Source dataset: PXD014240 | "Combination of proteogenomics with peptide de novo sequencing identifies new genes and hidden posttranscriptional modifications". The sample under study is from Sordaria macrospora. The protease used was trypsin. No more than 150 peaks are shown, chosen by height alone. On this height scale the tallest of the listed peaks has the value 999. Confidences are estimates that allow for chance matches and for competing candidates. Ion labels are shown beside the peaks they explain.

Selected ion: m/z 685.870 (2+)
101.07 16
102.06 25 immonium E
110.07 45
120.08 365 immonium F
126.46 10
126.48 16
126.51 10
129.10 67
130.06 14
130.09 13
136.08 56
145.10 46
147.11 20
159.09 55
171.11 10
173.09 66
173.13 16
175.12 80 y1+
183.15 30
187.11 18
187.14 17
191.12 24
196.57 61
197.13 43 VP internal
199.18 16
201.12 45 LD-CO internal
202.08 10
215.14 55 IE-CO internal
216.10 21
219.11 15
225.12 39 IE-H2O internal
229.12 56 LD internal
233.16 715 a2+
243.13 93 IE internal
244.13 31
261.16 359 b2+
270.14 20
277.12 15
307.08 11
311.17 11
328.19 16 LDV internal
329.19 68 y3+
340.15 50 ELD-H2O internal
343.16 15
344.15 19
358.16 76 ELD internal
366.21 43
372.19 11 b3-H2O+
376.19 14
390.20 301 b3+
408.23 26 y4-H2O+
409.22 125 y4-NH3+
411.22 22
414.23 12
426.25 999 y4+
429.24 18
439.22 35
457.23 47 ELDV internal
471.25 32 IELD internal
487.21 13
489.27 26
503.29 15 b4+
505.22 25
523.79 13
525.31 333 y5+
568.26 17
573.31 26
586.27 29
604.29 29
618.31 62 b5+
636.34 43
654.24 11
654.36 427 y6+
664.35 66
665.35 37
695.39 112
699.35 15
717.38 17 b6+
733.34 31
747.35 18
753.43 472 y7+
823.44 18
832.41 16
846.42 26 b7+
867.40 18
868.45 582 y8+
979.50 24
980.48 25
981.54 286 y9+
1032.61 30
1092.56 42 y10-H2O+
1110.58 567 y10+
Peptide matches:
  FIELDVEVPPGR (confidence 0.99)
Modifications: none; Elemental formula: C63H99N15O19; Monoisotopic mass: 1369.7242 Da; Bonds covered: 9 of 11; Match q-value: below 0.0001; Protein match: Zinc finger ZPR1-type domain-containing protein (SMACR_06257, A0A8S8ZHM8); Taxon: Sordaria macrospora; Observed mass: 1369.725 Da; Residues the ladder does not order: F1-I2, P10-G11